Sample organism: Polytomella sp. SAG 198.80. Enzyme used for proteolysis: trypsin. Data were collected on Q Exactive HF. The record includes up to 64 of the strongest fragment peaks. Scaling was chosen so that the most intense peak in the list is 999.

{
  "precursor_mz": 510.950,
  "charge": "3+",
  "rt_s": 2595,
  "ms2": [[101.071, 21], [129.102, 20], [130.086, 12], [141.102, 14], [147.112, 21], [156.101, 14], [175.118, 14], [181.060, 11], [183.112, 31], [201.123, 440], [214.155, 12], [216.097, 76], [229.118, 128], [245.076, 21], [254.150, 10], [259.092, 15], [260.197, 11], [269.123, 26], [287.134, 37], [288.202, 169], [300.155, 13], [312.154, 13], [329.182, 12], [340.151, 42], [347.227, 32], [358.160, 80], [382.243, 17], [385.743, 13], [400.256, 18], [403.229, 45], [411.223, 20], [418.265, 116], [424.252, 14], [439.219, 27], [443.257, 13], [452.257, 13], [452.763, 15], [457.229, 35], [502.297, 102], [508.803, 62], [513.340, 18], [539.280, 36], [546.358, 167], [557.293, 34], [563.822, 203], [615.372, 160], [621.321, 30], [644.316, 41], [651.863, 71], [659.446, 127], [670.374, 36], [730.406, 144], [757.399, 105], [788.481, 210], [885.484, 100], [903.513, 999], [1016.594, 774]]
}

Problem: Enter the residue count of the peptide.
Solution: The peptide is 14 residues long.

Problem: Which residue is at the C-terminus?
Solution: The residue is lysine (K).

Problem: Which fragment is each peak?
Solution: 101.071 = Imm-Q | 129.102 = y(1)-H2O | 130.086 = y(1)-NH3 | 147.112 = y(1) | 201.123 = a(2) | 216.097 = internal SQ | 229.118 = b(2) | 245.076 = internal DE | 260.197 = y(2) | 269.123 = internal ASQ-H2O | 287.134 = internal ASQ | 300.155 = b(3) | 329.182 = internal SQI | 340.151 = internal IDE-H2O | 347.227 = y(3) | 358.160 = internal IDE | 385.743 = y(7)-H2O^2+ | 400.256 = y(4)-H2O | 418.265 = y(4) | 443.257 = y(8)-H2O^2+ | 452.257 = y(8)^2+ | 452.763 = y(8)^2+ 13C | 508.803 = y(9)^2+ | 546.358 = y(5) | 557.293 = b(10)^2+ | 563.822 = y(10)-H2O^2+ | 651.863 = y(12)^2+ | 659.446 = y(6) | 788.481 = y(7) | 903.513 = y(8) | 1016.594 = y(9)

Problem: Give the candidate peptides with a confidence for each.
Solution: DLASQIDEIKASIK
P(correct): 0.99

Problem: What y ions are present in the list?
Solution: y1, y2, y3, y4, y5, y6, y7, y8, y9 and y12.

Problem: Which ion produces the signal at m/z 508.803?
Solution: The signal at m/z 508.803 is annotated y(9)^2+: the last 9 residues (IDEIKASIK), charge 2+.

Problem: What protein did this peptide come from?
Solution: Ribosomal protein (PPAR00522_LOCUS2490, A0A7S0ULK5, Polytomella parva), residues 140 to 153 (not unique: other genes encoding it, 1).